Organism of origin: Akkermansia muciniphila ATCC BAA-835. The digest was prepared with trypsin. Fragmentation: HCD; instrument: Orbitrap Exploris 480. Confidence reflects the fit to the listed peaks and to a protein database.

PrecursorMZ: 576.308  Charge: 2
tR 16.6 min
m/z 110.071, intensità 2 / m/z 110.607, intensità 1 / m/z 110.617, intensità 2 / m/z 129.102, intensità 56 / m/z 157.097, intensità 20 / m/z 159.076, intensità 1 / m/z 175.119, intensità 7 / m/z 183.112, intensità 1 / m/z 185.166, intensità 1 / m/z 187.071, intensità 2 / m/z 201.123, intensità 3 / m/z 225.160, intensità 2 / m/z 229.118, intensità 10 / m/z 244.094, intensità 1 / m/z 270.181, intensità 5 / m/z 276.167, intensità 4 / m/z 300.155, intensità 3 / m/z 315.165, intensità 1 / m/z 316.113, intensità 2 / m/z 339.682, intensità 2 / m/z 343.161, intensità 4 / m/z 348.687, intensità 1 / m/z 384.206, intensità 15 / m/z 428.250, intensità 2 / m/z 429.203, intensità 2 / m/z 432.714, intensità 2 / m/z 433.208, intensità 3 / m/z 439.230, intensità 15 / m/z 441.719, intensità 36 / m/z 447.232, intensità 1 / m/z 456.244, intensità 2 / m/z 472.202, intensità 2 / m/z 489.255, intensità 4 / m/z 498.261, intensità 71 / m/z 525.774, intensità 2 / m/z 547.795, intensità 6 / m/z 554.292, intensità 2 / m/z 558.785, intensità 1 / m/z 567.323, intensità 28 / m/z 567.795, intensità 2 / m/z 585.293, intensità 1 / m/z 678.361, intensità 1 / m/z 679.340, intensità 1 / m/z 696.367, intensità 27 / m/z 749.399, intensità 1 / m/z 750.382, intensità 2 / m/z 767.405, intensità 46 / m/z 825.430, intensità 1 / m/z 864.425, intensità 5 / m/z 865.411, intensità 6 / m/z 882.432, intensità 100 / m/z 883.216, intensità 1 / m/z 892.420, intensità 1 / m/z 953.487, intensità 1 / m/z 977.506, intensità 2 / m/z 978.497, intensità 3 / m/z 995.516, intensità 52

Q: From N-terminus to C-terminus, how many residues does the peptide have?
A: It has 10 residues.

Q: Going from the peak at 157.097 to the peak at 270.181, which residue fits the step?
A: The separation is 113.084, consistent with leucine or isoleucine (L/I) at residue mass 113.084.

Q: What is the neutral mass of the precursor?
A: Applying (m/z − 1.00728) × 2 yields 1150.601 Da.

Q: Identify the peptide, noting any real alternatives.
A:
1. GVIDAEKYTR (prob. 0.99)

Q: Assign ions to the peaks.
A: 882.432 = y7, 498.261 = y8²⁺, 129.102 = a2, 995.516 = y8, 767.405 = y6, 441.719 = y7²⁺, 567.323 = y4, 696.367 = y5, 157.097 = b2, 384.206 = y6²⁺, 439.230 = y3, 229.118 = int ID, 175.119 = y1, 547.795 = y9²⁺, 865.411 = y7-NH3, 864.425 = y7-H2O, 270.181 = b3, 276.167 = y2, 489.255 = b9²⁺, 300.155 = int IDA, 201.123 = int ID-CO, 433.208 = y7-NH3²⁺, 978.497 = y8-NH3, 750.382 = y6-NH3, 428.250 = a5, 456.244 = b5, 187.071 = int DA, 339.682 = y5-H2O²⁺, 567.795 = prec-NH3²⁺, 432.714 = y7-H2O²⁺, 316.113 = int DAE, 679.340 = y5-NH3, 159.076 = int DA-CO, 348.687 = y5²⁺, 678.361 = y5-H2O, 585.293 = b6, 749.399 = y6-H2O

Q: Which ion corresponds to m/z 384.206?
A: The peak at m/z 384.206 belongs to y6²⁺, i.e. the last 6 residues (AEKYTR), charge 2+.

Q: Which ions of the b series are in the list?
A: b2, b3, b5, b6 and b9.

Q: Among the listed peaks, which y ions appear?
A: y1, y2, y3, y4, y5, y6, y7, y8 and y9.